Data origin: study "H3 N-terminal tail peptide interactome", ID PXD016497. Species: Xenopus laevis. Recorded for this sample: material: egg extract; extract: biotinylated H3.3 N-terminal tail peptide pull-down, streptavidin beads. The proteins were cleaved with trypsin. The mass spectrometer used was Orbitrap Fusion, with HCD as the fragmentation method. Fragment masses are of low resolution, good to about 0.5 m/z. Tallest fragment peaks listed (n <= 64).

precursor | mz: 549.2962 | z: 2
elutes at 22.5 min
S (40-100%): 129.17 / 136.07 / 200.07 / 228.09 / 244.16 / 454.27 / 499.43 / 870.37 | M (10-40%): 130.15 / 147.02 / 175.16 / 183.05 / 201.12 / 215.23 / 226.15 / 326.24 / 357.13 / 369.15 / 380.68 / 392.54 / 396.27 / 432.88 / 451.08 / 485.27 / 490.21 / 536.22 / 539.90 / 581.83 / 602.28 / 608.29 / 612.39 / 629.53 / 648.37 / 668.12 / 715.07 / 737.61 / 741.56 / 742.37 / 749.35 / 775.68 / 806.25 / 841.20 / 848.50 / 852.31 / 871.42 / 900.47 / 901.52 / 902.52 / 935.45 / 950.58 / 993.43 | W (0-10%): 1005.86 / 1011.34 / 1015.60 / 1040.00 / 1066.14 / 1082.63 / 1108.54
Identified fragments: y1 +K at 147.02 | y2 +P at 244.16 | y4 +PL at 454.27 | y6 +GT at 612.39 | y7 +E at 741.56 | y8 +E at 870.37 | b2 +NL at 228.09 | y1-H2O at 129.17 | y2-H2O at 226.15 | a2 at 200.07 | y3 or b3 at 357.13 | parent-H2O++ at 539.90 | y7 isotope at 742.37 | y8 isotope at 871.42
Peptide call: NLEEGTPLPK
Chance of being right: 99%
Chemical formula: C48H80N12O17
Precursor mass error: +1.3 ppm
Bonds covered: 6 of 9
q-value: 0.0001
Measured neutral mass: 1096.578 Da